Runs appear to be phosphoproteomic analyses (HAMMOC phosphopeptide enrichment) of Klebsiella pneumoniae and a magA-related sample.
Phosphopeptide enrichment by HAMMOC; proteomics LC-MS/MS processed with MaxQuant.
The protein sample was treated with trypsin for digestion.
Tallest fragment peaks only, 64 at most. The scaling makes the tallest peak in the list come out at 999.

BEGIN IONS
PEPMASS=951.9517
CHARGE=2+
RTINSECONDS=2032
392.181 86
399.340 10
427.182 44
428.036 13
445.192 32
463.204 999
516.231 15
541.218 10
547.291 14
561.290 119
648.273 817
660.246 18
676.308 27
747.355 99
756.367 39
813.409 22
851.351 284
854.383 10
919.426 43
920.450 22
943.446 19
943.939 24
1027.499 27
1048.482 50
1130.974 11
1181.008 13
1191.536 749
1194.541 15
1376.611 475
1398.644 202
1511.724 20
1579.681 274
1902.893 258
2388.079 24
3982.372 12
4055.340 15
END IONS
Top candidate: DYIIGGQESQHQTNNAK
Conf.: 0.90
Mods: none; Calculated monoisotopic mass: 1901.8868 Da; Precursor mass error: +1.1 ppm; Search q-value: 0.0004; Neutral mass: 1901.889 Da
Annotated peaks: y5 547.29 | y9 1027.50 | y13 1398.64 | y14 1511.72 | y14^2 756.37 | b3 392.18 | y14-18^2 747.36 | precursor-17^2 943.45 | precursor 1902.89 | precursor-17^2 13C 943.94